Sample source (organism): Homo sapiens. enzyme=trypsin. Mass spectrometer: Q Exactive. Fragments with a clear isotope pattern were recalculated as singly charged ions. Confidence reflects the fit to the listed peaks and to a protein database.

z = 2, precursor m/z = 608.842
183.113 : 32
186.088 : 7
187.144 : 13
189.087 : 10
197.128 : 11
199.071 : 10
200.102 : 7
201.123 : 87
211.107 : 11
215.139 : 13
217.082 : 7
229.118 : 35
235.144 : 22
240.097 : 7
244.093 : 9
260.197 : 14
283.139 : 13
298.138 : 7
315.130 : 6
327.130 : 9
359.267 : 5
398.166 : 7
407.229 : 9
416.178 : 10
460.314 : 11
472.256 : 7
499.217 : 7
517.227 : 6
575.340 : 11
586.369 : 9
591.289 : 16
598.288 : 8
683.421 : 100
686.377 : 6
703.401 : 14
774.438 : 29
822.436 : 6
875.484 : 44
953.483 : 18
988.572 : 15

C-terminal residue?
That is lysine (K).

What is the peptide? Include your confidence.
#1 EVITAQDTVIK (secure, 99%)

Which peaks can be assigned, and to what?
int. IT-CO (187.144) | int. DT-CO (189.087) | int. IT-H2O (197.128) | int. DT-H2O (199.071) | int. AQ (200.102) | a2 (201.123) | b2-H2O (211.107) | int. IT (215.139) | int. DT (217.082) | b2 (229.118) | int. QD (244.093) | y2 (260.197) | int. AQD (315.130) | y3 (359.267) | int. TAQD (416.178) | y4 (460.314) | y5 (575.340) | y6-NH3 (686.377) | y6 (703.401) | y7 (774.438) | y8 (875.484) | y9 (988.572)

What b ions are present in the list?
b2.

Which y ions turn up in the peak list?
y2, y3, y4, y5, y6, y7, y8 and y9.